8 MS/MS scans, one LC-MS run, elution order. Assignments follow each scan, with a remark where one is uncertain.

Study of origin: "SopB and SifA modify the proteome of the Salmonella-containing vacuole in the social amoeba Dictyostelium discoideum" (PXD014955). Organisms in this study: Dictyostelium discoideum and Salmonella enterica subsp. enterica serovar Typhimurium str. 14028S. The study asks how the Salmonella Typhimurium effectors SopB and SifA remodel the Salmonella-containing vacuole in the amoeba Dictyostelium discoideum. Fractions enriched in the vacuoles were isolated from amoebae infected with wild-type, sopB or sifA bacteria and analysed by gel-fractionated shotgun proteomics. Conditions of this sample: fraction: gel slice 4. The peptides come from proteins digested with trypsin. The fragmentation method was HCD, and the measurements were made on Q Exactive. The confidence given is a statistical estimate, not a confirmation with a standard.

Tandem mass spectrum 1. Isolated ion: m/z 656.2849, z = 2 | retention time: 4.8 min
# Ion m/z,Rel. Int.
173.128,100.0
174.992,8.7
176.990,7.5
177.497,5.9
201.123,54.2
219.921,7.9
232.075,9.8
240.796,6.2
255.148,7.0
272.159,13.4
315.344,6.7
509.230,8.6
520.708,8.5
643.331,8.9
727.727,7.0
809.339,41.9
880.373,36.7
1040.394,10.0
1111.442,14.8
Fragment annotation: y4+ 509.23, y7+ +GNE 809.34, y8+ +A 880.37, y9+ +C(+57.02) 1040.39, y9++ 520.71, y10+ +A 1111.44, b2+ +SI 201.12, b3+ +A 272.16, a2+ 173.13, AC(+57.02) internal 232.08
Shortlist:
* SIAC(+57.02)AGNEM(+31.99)QAK (40%)

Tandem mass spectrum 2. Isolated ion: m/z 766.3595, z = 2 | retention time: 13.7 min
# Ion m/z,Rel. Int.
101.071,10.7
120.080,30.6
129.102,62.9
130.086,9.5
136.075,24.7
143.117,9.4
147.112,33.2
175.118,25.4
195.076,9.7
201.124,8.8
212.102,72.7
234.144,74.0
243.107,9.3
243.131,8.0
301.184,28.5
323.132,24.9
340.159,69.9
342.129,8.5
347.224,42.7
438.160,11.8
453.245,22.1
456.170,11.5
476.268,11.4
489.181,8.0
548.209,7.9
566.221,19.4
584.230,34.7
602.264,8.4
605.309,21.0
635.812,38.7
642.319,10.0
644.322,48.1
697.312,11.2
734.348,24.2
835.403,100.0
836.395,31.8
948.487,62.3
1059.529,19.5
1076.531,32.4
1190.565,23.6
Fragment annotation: y1+ +K 147.11, y2+ +S 234.14, y3+ +I 347.22, y4+ +E 476.27, y5+ +E 605.31, y6+ +E 734.35, y7+ +T 835.40, y8+ +L 948.49, y9+ +Q 1076.53, y10+ +N 1190.57, y11++ +P 644.32, b3+ +(+27.99)-TDP 342.13, b4+ +N 456.17, b5+ +Q 584.23, b6+ +L 697.31, y1-H2O+ 129.10, y1-NH3+ 130.09, y9-NH3+ 1059.53, y11-NH3++ 635.81, b4-H2O+ 438.16, b5-H2O+ 566.22, IS internal 201.12, PN internal 212.10, NQ internal 243.11, EI internal 243.13, PNQ internal 340.16, PNQL internal 453.25, TEEE internal 489.18, immonium Q 101.07
Shortlist:
* (+27.99)-TDPNQLTEEEISK (80%)
* T(+27.99)DPNQLTEEEISK (10%)
Too few site-determining ions to place the modification firmly.
Source protein: formate--tetrahydrofolate ligase (fthS, Q54G53); Residues: 206-218; Taxon: Dictyostelium discoideum

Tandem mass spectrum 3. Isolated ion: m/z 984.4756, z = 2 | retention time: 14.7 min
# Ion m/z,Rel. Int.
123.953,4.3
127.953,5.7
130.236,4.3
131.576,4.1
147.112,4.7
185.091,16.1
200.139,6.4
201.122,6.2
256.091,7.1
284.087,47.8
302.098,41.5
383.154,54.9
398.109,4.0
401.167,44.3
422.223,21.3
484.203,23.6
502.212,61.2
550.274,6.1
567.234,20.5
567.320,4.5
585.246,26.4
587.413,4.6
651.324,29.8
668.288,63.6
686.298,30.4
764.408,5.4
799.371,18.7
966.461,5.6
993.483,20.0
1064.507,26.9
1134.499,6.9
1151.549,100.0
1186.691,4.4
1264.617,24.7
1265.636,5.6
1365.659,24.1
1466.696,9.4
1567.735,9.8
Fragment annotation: y1+ +K 147.11, y4+ +SST 422.22, y5+ +Q 550.27, y6+ +T 651.32, y7+ +I 764.41, y9+ +ND 993.48, y10+ +A 1064.51, y11+ +S 1151.55, y12+ +I 1264.62, y13+ +T 1365.66, b3+ +(+27.99)-DGT 302.10, b4+ +V 401.17, b5+ +T 502.21, b3-H2O+ 284.09, b4-H2O+ 383.15, b5-H2O+ 484.20, b6-H2O+ 585.25, b7-H2O+ 686.30, b8-H2O+ 799.37, TV internal 201.12
Shortlist:
* (+27.99)-DGTVTTTISANDITQSSTK (90%)
PTMs: formylation on the N-terminus; Source protein: Protein DD3-3 (DD3-3, Q58A42); Residues: 112-130; Taxon: Dictyostelium discoideum; Order not shown by the fragments: D1-T3, N11-D12, S16-T18

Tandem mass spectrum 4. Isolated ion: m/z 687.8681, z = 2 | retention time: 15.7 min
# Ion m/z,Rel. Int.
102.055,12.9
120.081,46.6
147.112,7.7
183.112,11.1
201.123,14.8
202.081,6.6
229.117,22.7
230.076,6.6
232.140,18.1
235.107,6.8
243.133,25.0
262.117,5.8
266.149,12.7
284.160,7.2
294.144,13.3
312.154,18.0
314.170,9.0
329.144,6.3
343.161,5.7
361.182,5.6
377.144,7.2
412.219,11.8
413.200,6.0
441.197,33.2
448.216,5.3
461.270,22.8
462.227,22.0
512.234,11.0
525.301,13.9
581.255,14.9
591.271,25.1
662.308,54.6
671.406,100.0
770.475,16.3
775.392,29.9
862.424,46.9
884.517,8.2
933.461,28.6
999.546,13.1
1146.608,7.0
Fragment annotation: y1+ +K 147.11, y4+ +SNI 461.27, y6+ +PI 671.41, y7+ +V 770.48, y8+ +N 884.52, y9+ +N(+0.98) 999.55, y10+ +F 1146.61, b2+ +ID 229.12, a2+ 201.12, N(+0.98)NV internal 329.14, FN(+0.98)N internal 377.14, PISN internal 412.22, PISNI internal 525.30, immonium F 120.08
Shortlist:
* IDFN(+0.98)NVPISNIK (95%)
PTMs: deamidation on N4; Source protein: ATP synthase F(1) complex catalytic subunit beta, mitochondrial (atp5f1b, Q55CS9); Residues: 133-144; Taxon: Dictyostelium discoideum; Order not shown by the fragments: I1-D2, P7-I8, S9-I11

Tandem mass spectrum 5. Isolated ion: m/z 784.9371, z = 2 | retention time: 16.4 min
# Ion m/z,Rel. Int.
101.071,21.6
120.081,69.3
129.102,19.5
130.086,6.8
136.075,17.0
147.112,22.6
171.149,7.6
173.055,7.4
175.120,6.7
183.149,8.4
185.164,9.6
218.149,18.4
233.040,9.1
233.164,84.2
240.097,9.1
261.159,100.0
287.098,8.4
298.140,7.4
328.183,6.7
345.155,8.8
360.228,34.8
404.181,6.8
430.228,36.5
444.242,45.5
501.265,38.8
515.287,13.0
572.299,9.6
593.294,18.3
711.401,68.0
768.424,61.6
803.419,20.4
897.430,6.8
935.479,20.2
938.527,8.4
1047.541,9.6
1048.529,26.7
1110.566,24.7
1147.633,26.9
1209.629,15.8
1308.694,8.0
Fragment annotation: y1+ +K 147.11, y2+ +A 218.15, y4+ +PE 444.24, y5+ +A 515.29, y7+ +PV 711.40, y9+ +NI 938.53, y10+ +D(+57.02) 1110.57, y11+ +V 1209.63, y12+ +V 1308.69, b2+ +FI 261.16, b3+ +V 360.23, y1-H2O+ 129.10, y1-NH3+ 130.09, a2+ 233.16, D(+57.02)N internal 287.10, APE internal 298.14, immonium F 120.08
Shortlist:
* FIVVD(+57.02)NIPVAPEAK (70%)

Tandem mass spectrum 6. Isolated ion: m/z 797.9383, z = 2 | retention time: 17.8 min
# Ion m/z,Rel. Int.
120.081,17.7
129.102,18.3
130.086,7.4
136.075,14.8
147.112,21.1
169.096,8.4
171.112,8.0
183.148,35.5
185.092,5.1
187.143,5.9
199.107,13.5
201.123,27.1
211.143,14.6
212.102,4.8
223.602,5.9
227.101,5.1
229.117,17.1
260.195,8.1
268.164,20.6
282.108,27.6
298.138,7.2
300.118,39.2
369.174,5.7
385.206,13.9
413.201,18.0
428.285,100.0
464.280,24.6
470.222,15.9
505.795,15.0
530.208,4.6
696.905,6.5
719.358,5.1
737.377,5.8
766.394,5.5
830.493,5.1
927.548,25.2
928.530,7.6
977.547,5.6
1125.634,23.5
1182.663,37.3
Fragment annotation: y1+ +K 147.11, y2+ +L 260.20, y4+ +PA 428.29, y8+ 830.49, y9+ +P 927.55, y9++ 464.28, y11+ +PT 1125.63, y12+ +G 1182.66, y14++ +PI 696.91, b3+ +(+27.99)-SSP 300.12, b4+ +I 413.20, b5+ +G 470.22, y1-H2O+ 129.10, y1-NH3+ 130.09, y10-H2O++ 505.80, b3-H2O+ 282.11, a4+ 385.21, PA internal 169.10, IG internal 171.11, PI-CO internal 183.15, SP internal 185.09, PT internal 199.11, PI internal 211.14, PIG internal 268.16
Shortlist:
* (+27.99)-SSPIGPTPSTTIPALK (80%)

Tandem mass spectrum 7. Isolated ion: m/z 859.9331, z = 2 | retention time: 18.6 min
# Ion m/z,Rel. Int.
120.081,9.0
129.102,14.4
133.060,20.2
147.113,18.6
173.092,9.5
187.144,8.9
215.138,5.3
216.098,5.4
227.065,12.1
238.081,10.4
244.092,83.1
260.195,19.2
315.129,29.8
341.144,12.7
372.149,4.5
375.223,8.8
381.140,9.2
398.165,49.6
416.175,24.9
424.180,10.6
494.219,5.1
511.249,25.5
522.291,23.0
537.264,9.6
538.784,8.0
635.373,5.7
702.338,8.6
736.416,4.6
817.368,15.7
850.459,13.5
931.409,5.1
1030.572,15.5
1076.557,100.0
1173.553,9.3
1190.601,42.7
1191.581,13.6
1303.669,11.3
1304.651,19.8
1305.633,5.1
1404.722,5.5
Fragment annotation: y1+ +K 147.11, y2+ +I 260.20, y3+ +D 375.22, y4+ +F 522.29, y5+ +I 635.37, y6+ +T 736.42, y7+ +N 850.46, y9+ +PE 1076.56, y9++ 538.78, y10+ +N 1190.60, y12+ +TL 1404.72, b2+ +N(+0.98)Q 244.09, b3+ +A 315.13, b4+ +T 416.18, y1-H2O+ 129.10, b2-NH3+ 227.07, b4-H2O+ 398.17, b5-H2O+ 511.25, a2+ 216.10, AT internal 173.09, TL-CO internal 187.14, TL internal 215.14, NPE internal 341.14, PENTIF internal 702.34, immonium F 120.08
Shortlist:
* N(+0.98)QATLNPENTIFDIK (75%)
* NQ(+0.98)ATLNPENTIFDIK (25%)
Too few site-determining ions to place the modification firmly.
Source protein: Luminal-binding protein 2 (bip2, Q8T869); Residues: 85-99; Taxon: Dictyostelium discoideum

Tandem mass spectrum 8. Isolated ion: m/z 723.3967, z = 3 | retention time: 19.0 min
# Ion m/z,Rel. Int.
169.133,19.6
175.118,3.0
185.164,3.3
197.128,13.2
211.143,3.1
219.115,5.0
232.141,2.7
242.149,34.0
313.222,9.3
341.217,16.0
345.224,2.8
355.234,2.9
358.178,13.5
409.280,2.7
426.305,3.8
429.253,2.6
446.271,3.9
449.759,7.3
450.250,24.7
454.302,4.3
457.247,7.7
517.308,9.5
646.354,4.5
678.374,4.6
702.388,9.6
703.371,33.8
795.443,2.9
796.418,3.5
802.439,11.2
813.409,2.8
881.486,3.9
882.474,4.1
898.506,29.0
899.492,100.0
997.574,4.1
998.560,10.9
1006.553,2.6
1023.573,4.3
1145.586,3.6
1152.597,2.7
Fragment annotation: y1+ +R 175.12, y2+ +G 232.14, y3+ +L 345.22, y4+ +T 446.27, y5+ +A 517.31, y6+ +Q(+0.98) 646.35, y7+ +G 703.37, y8+ +V 802.44, y9+ +P 899.49, y9++ 450.25, y10+ +V 998.56, y11+ +M(+15.99) 1145.59, y13++ +PL 678.37, b3+ +GAL 242.15, b4+ +V 341.22, b5+ +L 454.30, b11+ 1023.57, y9-H2O+ 881.49, b9-NH3+ 796.42, b11-NH3+ 1006.55, b12-H2O+ 1152.60, a4+ 313.22, a5+ 426.31, VP-CO internal 169.13, VP internal 197.13, PL internal 211.14, PLM(+15.99) internal 358.18, PLM(+15.99)V internal 457.25
Shortlist:
* GALVLNTGSPLM(+15.99)VPVGQ(+0.98)ATLGR (99%)
PTMs: oxidation on M12 and deamidation on Q17; Source protein: ATP synthase F(1) complex catalytic subunit beta, mitochondrial (atp5f1b, Q55CS9); Residues: 172-193; Taxon: Dictyostelium discoideum; Order not shown by the fragments: G1-L3, N6-S9, P10-L11